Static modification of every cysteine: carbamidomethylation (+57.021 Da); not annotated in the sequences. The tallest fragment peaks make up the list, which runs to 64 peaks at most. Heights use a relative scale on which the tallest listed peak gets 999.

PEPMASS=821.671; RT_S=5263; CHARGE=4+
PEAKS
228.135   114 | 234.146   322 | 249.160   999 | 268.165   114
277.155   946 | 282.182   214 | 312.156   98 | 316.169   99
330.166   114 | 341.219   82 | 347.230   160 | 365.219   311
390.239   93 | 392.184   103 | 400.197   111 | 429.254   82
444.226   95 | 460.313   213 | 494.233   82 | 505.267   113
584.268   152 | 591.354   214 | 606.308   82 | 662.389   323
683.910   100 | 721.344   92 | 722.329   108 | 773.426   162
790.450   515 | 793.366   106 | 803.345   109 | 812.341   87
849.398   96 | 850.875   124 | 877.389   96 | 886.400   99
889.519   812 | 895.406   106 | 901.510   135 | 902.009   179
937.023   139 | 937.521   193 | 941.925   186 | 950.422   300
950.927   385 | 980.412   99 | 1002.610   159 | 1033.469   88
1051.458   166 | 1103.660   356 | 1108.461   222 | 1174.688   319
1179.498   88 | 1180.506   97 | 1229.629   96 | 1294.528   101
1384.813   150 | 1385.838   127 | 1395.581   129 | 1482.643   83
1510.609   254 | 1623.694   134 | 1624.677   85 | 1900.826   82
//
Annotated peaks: internal VQ 228.135, y2 234.146, a2 249.160, b2 277.155, internal PLA 282.182, internal IDT-H2O 312.156, internal AML 316.169, internal IDT 330.166, internal LVQ 341.219, y3 347.230, b3 390.239, internal YID 392.184, internal AMLI 429.254, internal QAML 444.226, y4 460.313, b4 505.267, internal PGTEAQ 584.268, y5 591.354, b5 606.308, y6 662.389, y13-H2O^2 683.910, b6 721.344, y7-NH3 773.426, y7 790.450, b8 849.398, b16^2 850.875, b17-H2O^2 877.389, b17^2 886.400, y8 889.519, b18^2 950.422, b18^2+i 950.927, y9 1002.610, b10 1051.458, y10 1103.660, y11 1174.688, y13 1384.813
Putative peptide: LYIDTDAGSDQHPGTEAQPLATLVQAMLISK (99%)
Formula: C143H231N37O49S | Monoisotopic mass: 3282.6442 Da | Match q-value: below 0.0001 | Neutral mass: 3282.655 Da | Order not shown by the fragments: L1-Y2, A7-G8, S9-D10, Q11-E16, P19-L20, S30-K31

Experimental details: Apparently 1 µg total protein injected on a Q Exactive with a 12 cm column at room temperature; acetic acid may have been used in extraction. The digesting enzyme was trypsin. Fragmented by HCD.